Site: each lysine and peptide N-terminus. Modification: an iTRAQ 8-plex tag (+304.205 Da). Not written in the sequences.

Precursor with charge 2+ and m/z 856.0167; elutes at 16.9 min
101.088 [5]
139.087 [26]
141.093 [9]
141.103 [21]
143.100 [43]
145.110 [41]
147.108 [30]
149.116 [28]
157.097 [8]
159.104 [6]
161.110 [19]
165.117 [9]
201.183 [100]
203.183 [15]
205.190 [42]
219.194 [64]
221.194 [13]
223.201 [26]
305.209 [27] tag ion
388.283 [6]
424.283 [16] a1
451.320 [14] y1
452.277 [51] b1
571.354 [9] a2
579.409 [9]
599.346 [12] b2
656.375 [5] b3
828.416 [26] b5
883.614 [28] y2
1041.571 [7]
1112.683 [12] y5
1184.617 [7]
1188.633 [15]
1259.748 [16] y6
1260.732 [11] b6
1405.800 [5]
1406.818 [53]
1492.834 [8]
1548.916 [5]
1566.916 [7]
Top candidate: FFGGDKK
Confidence: confident, 99%
Modified residues: only the fixed ones
Monoisotopic mass: 1710.0233 Da
Bonds covered: 5 of 6
Stretches of unproven order: G4-D5

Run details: Species: Acanthochromis polyacanthus. The sample: material: whole brain; time: juvenile, 5 weeks old; extract: protein, tryptic peptides, SCX fractionated; mixed channels: control and elevated CO2 (short-term, long-term, inter-generational) for sensitive and tolerant parental phenotypes. The proteins underwent trypsin digestion. Data acquired on Q Exactive HF.